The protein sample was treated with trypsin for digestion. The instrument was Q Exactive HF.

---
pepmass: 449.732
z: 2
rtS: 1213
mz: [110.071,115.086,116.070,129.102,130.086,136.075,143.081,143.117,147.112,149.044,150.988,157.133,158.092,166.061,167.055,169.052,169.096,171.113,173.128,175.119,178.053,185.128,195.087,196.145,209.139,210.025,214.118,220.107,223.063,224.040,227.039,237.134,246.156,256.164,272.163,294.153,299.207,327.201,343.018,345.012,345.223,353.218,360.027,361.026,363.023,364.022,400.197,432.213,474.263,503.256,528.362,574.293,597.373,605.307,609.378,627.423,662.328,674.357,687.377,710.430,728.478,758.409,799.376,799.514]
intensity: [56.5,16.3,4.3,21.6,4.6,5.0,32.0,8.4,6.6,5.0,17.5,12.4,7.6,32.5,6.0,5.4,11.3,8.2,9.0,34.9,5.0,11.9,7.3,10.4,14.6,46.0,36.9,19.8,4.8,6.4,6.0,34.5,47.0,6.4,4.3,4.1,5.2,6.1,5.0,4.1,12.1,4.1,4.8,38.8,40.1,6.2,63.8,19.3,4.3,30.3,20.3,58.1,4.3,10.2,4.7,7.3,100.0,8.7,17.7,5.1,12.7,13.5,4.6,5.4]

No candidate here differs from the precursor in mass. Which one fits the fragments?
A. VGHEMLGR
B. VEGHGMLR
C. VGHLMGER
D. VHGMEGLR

D
b and y ion matches: 6 for A, 3 for B, 5 for C and 9 for D.

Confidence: 99%
Fragment ions: 175.12 y1, 345.22 y3, 474.26 y4, 605.31 y5, 662.33 y6, 799.38 y7, 400.20 y7^2, 237.13 b2, 294.15 b3, 158.09 y1-NH3, 209.14 a2, 110.07 immonium H